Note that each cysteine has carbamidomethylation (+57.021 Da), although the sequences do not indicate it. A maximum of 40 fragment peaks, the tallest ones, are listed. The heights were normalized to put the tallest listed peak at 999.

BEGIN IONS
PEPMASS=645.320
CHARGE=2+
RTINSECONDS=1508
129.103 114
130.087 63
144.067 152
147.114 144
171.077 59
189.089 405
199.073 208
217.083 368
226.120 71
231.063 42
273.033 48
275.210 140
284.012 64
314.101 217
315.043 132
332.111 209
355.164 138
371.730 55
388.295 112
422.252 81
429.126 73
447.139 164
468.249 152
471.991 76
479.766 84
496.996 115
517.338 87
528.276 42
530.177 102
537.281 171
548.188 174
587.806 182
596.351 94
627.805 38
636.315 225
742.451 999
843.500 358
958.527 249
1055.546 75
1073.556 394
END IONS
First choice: DTDDTPQELKK (confident)
Formula: C53H88N14O23
Bonds covered: 9 of 10
Residues whose order the peaks leave open: P6-Q7
Peaks accounted for: 129.103 (y_1-H2O), 130.087 (y_1-NH3), 147.114 (y_1), 189.089 (a_2), 199.073 (b_2-H2O), 217.083 (b_2), 226.120 (internal-PQ), 231.063 (internal-DD), 275.210 (y_2), 314.101 (b_3-H2O), 332.111 (b_3), 355.164 (internal-PQE), 371.730 (y_6++), 388.295 (y_3), 422.252 (y_7++), 429.126 (b_4-H2O), 447.139 (b_4), 468.249 (internal-PQEL), 479.766 (y_8++), 517.338 (y_4), 528.276 (y_9-H2O++), 530.177 (b_5-H2O), 537.281 (y_9++), 548.188 (b_5), 587.806 (y_10++), 636.315 (prec-H2O++), 742.451 (y_6), 843.500 (y_7), 958.527 (y_8), 1055.546 (y_9-H2O), 1073.556 (y_9)

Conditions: The sample was obtained from Homo sapiens. Acquired with HCD fragmentation.